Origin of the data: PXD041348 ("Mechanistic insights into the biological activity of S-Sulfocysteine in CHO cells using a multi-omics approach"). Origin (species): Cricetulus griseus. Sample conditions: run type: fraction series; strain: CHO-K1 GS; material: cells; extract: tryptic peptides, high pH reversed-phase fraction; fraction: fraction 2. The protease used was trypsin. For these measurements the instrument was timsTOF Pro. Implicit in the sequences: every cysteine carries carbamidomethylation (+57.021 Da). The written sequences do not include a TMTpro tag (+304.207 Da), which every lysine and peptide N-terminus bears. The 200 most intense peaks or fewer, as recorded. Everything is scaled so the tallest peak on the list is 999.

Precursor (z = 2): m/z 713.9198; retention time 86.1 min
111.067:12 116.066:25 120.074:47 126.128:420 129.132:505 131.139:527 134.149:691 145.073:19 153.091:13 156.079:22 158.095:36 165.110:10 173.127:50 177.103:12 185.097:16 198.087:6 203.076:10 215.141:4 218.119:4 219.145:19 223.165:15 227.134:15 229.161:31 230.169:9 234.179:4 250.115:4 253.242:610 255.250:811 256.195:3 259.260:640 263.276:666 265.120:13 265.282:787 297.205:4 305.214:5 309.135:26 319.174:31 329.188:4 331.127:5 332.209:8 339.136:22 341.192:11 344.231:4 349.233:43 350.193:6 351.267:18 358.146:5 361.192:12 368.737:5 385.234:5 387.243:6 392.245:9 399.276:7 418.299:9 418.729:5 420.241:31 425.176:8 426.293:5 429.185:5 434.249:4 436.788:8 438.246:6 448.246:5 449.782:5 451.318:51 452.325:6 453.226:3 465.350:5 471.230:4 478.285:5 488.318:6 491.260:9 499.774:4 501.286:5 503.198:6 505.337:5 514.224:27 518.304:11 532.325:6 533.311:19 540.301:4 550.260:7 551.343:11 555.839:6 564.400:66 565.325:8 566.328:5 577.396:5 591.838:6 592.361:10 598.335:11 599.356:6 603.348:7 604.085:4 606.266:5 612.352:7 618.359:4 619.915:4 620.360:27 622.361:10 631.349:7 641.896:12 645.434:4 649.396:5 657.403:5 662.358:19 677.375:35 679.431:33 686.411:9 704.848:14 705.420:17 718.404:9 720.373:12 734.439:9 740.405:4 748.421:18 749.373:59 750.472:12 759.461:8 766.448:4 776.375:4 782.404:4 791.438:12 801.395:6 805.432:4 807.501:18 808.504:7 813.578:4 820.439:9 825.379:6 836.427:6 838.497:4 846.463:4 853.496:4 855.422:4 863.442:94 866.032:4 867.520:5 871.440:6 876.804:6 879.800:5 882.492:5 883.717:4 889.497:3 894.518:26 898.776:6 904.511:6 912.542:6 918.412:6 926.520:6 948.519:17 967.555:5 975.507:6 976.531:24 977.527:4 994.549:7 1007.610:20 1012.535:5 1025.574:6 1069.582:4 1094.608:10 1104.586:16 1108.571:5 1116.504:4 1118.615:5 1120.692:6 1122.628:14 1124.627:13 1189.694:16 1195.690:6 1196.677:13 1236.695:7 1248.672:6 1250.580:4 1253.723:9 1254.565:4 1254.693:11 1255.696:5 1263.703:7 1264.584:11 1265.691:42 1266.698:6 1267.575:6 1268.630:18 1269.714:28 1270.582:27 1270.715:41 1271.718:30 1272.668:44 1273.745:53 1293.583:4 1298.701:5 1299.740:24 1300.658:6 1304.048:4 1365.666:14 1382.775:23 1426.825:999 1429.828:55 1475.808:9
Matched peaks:
* 451.318 = y1 +K
* 564.400 = y2 +I
* 679.431 = y3 +D
* 750.472 = y4 +A
* 807.501 = y5 +G
* 894.518 = y6 +S
* 1007.610 = y7 +L
* 420.241 = b1 +D
* 620.360 = b3 +LS
* 677.375 = b4 +G
* 748.421 = b5 +A
* 863.442 = b6 +D
* 976.531 = b7 +I
* 392.245 = a1
* 505.337 = a2
* 592.361 = a3
* 705.420 = p-NH3(2+)
* 305.214 = intact tag
* 126.128 = reporter ion
* 129.132 = reporter ion
* 131.139 = reporter ion
* 134.149 = reporter ion
* 452.325 = y1 13C
* 808.504 = y5 13C
* 977.527 = b7 13C
Candidates, best first:
  DLSGADIK 90%
Mass error: -5.2 ppm; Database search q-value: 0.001; Order not shown by the fragments: none